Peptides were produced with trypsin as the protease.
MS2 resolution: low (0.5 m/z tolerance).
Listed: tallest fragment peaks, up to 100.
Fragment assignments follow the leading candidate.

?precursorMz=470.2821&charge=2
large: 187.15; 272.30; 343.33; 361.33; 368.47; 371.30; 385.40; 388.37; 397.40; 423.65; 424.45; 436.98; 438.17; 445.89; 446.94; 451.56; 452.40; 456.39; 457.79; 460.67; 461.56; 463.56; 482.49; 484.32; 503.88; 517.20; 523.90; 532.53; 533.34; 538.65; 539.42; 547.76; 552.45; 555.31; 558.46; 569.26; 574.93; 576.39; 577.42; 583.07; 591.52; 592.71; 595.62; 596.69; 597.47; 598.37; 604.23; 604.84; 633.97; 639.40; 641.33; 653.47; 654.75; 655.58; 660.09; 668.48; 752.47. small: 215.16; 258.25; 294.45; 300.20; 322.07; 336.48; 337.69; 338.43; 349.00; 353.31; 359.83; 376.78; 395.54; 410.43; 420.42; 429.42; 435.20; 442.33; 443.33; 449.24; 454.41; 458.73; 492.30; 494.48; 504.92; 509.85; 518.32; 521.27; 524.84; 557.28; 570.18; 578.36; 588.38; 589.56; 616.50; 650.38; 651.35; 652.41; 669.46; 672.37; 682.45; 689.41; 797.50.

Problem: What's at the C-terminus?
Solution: R, arginine.

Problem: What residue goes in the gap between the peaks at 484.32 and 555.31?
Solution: The two peaks differ by 70.99; this matches alanine (A), residue mass 71.04.

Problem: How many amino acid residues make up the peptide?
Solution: It contains 9 residues.

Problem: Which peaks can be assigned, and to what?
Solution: y2 +PR = 272.30, y3 +I = 385.40, y4 +A = 456.39, y5 +I = 569.26, y6 +I = 682.45, y7 +D = 797.50, b3 +AAD = 258.25, b4 +I = 371.30, b5 +I = 484.32, b6 +A = 555.31, b7 +I = 668.48, y5-NH3 = 552.45, b4-H2O = 353.31, b7-H2O = 650.38, p-H2O++ = 461.56, y5 13C = 570.18, b7 13C = 669.46

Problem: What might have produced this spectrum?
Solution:
1) AADIIAIPR, 0.90

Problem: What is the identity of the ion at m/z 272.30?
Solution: The m/z 272.30 peak is y2, meaning the last 2 residues (PR), charge 1+.

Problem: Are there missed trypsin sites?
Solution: Zero.